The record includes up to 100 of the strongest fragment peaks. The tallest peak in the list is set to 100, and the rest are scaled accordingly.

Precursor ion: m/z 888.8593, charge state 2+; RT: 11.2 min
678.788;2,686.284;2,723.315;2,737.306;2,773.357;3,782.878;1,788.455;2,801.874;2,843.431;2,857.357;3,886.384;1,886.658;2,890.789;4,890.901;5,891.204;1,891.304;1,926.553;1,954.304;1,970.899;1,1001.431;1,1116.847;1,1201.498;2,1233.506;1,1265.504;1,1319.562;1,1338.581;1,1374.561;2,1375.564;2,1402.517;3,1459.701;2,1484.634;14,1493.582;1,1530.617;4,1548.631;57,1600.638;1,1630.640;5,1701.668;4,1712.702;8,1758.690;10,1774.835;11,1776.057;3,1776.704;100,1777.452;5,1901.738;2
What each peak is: [(773.357, "int PRQEFD"), (891.304, "y8"), (1001.431, "b8"), (1484.634, "y13-64"), (1493.582, "b12"), (1530.617, "y13-18"), (1548.631, "y13"), (1630.640, "b13"), (1701.668, "b14"), (1776.704, "parent")]
Likeliest peptide: [Acetyl]-ADPRQEFDTM[Oxidation]EDHAG
Certainty: 0.90
Could also be: n/a
Theoretical neutral mass: 1775.7057 Da
Share of listed intensity explained: 68%
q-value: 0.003
Source protein: Microtubule-associated protein tau (Mapt, P10637)
Location: 2-16
Organism: Mus musculus

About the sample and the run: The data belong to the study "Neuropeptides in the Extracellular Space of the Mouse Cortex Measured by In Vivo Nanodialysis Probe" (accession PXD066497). Taxonomy: Mus musculus. No digest: the peptides were measured without adding a protease. The instrument was timsTOF Pro.